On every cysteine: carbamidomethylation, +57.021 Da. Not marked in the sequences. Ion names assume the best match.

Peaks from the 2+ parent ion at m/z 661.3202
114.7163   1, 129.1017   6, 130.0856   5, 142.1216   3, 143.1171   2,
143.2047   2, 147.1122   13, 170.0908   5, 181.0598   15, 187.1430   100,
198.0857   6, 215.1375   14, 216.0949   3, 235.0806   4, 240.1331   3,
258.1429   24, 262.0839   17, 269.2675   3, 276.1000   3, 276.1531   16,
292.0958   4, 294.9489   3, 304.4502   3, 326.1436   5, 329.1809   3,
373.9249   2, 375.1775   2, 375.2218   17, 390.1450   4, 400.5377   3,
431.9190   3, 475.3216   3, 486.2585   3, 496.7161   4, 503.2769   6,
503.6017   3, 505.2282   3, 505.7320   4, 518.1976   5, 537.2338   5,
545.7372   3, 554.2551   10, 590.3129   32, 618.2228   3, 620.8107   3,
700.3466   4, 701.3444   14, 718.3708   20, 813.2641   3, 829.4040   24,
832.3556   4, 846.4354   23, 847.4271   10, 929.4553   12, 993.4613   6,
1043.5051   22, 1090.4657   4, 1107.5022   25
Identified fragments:
* 147.1122 = y1
* 276.1531 = y2
* 375.2218 = y3
* 503.2769 = y4
* 590.3129 = y5
* 718.3708 = y6
* 846.4354 = y7
* 993.4613 = y8
* 1107.5022 = y9
* 554.2551 = y9^2+
* 215.1375 = b2
* 329.1809 = b3
* 129.1017 = y1-H2O
* 130.0856 = y1-NH3
* 258.1429 = y2-H2O
* 486.2585 = y4-NH3
* 701.3444 = y6-NH3
* 829.4040 = y7-NH3
* 1043.5051 = y9-CH4SO
* 1090.4657 = y9-NH3
* 545.7372 = y9-NH3^2+
* 187.1430 = a2
* 198.0857 = internal QS-H2O
* 216.0949 = internal QS
* 262.0839 = internal NM(+15.99)
* 276.1000 = internal M(+15.99)Q
* 390.1450 = internal NM(+15.99)Q
* 518.1976 = internal NM(+15.99)QQ
Ranking:
#1 TINM(+15.99)QQSQVEK, near certain, 99%
Calculated monoisotopic mass: 1320.6344 Da

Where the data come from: The sample is from Homo sapiens. The peptides result from digestion with trypsin. For these spectra the fragmentation method was HCD.